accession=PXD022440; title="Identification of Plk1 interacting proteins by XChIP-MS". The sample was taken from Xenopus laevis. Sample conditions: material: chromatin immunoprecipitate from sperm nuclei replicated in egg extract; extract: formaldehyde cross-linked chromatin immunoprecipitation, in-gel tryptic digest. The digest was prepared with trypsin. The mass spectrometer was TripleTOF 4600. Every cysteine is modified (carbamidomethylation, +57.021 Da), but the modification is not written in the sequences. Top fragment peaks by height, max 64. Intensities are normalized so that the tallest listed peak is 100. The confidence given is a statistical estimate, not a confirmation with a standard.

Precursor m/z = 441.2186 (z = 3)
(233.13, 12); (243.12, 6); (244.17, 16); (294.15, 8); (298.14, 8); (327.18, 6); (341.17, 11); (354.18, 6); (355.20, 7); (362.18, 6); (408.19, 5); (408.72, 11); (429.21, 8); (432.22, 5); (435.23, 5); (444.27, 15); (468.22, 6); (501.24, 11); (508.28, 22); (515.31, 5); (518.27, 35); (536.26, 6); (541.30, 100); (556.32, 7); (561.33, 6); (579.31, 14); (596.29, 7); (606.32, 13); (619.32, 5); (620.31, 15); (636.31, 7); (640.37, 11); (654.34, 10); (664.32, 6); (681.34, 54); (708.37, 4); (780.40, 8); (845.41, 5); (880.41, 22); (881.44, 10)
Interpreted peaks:
294.15 y2
508.28 y4
579.31 y5
708.37 y6
Proposed peptides:
- QNLEEEATIM(ox)K: 90%
Modifications: oxidation on M10
Mass error: +8.2 ppm
Share of listed intensity explained: 9%
Bonds covered: 4 of 10
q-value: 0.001
Protein: NADH dehydrogenase [ubiquinone] 1 alpha subcomplex subunit 13 (ndufa13.L, Q66KN4)
Protein positions: 89-99
Taxon: Xenopus laevis
Neutral mass: 1320.634 Da
Residues whose order the peaks leave open: Q1-E5, T8-I9, M10-K11